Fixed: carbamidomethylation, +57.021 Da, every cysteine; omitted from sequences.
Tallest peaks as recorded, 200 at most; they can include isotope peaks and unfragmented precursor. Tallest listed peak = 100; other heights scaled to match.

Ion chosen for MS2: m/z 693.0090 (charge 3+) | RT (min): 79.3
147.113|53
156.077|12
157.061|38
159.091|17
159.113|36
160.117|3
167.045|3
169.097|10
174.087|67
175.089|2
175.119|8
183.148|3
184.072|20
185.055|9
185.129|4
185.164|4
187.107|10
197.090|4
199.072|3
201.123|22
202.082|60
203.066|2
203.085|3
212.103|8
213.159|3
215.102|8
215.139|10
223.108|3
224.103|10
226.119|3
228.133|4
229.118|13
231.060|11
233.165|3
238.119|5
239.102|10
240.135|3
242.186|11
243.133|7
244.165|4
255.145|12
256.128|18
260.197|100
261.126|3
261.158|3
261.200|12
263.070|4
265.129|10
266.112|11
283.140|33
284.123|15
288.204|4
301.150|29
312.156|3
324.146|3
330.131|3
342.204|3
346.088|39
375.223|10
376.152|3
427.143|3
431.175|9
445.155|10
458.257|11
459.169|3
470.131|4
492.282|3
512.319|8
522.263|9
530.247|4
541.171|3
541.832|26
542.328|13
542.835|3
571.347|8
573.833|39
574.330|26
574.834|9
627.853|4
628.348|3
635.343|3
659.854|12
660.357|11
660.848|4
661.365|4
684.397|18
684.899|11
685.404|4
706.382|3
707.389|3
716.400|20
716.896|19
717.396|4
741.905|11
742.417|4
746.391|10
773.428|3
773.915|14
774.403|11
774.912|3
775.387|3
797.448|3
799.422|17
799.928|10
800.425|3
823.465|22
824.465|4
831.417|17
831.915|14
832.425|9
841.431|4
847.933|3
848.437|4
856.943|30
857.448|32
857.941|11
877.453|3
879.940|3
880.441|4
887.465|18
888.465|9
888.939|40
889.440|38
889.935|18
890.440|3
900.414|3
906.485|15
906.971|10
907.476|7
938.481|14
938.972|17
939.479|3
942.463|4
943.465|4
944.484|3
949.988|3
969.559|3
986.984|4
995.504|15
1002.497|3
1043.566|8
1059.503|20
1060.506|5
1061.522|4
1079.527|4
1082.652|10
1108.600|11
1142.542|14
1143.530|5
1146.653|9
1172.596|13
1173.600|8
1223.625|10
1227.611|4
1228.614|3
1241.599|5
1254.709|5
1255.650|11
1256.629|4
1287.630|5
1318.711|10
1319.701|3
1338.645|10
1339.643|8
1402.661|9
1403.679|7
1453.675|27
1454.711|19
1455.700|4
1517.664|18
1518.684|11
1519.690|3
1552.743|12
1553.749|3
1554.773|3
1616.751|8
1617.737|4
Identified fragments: y1+ +K (147.113), y2+ +L (260.197), y3+ +D (375.223), y4+ +M[Oxidation] (522.263), y5+ +I (635.343), y9+ (1146.653), y9++ (573.833), y11+ +GD (1318.711), y11++ (659.854), y12++ +I (716.400), y13++ +D (773.915), y14++ +D (831.417), y15++ +D (888.939), y16++ +V (938.481), b2+ +NS (202.082), b3+ +V (301.150), y2-H2O+ (242.186), y5-CH4SO+ (571.347), y9-CH4SO+ (1082.652), y9-CH4SO++ (541.832), y11-CH4SO+ (1254.709), y11-CH4SO++ (627.853), y12-CH4SO++ (684.397), y14-CH4SO++ (799.422), y15-CH4SO++ (856.943), y15-H2O++ (879.940), b2-H2O+ (184.072), b2-NH3+ (185.055), b3-H2O+ (283.140), b3-NH3+ (284.123), b16-H2O++ (900.414), a2+ (174.087), VDD internal (330.131), DDD internal (346.088), IM[Oxidation]D internal (376.152), VDDD internal (445.155), DDDI internal (459.169), IRLE internal (512.319), a2+ isotope (175.089), b2+ isotope (203.085), y2+ isotope (261.200), y9++ isotope (574.330), y9++ 2nd isotope (574.834), y11++ isotope (660.357), y12-CH4SO++ isotope (684.899), y12-CH4SO++ 2nd isotope (685.404), y12++ isotope (716.896), y12++ 2nd isotope (717.396), y14-CH4SO++ isotope (799.928), y14-CH4SO++ 2nd isotope (800.425), y14++ isotope (831.915), y15-CH4SO++ isotope (857.448), y15-H2O++ isotope (880.441), y15++ isotope (889.440), y15++ 2nd isotope (889.935), y15++ 3rd isotope (890.440)
Top hit: NSVDDDIGDIRLEIM[Oxidation]DLK
Conf.: 0.99
Alternative assignments: none found
PTMs: oxidation on M15 | Formula: C86H145N23O34S | Monoisotopic mass: 2076.0045 Da | Mass error: +0.3 ppm | Share of listed intensity explained: 52% | Cleavages seen: 12 of 17 | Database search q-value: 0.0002 | Neutral mass: 2076.005 Da

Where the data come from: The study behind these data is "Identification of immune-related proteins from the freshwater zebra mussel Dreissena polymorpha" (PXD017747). Material from Dreissena polymorpha was analysed. Hemolymph centrifuged into hemocytes (Tri-reagent extraction) and plasma (acetone precipitation); short SDS-PAGE migration, single band, trypsin digestion; nanoLC C18 90 min gradient, Q Exactive HF data-dependent Top20, spectral counting. The sample was digested using trypsin. Spectra from Q Exactive HF.